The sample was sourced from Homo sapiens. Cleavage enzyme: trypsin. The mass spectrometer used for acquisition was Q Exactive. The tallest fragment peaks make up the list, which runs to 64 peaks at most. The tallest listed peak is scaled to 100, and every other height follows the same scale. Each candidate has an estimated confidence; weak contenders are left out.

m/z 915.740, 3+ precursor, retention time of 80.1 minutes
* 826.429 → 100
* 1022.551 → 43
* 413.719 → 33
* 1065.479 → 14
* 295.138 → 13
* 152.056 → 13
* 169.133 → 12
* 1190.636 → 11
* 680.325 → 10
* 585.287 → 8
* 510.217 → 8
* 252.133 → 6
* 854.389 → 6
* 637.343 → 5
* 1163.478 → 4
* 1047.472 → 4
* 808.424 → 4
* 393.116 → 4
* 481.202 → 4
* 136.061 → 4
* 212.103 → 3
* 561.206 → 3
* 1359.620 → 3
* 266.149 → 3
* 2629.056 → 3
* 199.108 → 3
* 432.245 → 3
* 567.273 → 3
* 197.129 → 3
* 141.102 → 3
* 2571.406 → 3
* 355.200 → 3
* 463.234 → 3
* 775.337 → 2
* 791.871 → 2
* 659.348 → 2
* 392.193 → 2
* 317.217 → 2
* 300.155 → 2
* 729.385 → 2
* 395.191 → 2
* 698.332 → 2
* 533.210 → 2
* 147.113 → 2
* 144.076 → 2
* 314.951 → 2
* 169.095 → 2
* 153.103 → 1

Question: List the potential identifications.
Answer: TPTPSTPGDT[Phospho]QPNT[Phospho]PAPVPPAEDGIK
Probability: 0.98

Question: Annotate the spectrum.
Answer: 147.113: y1, 169.133: int(PV-28), 197.129: int(PV), 199.108: b2, 212.103: int(PN), 266.149: int(PAP), 300.155: b3, 317.217: y3, 393.116: int(PNT[Phospho]), 395.191: int(PPAE), 413.719: y8^2, 432.245: y4, 510.217: int(PPAED), 561.206: int(PNT[Phospho]PA), 567.273: b6-18, 585.287: b6, 637.343: y13-98^2, 808.424: y8-18, 826.429: y8, 854.389: b9, 1022.551: y10, 1065.479: b11-98, 1190.636: y12

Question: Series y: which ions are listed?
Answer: y1, y3, y4, y8, y10 and y12.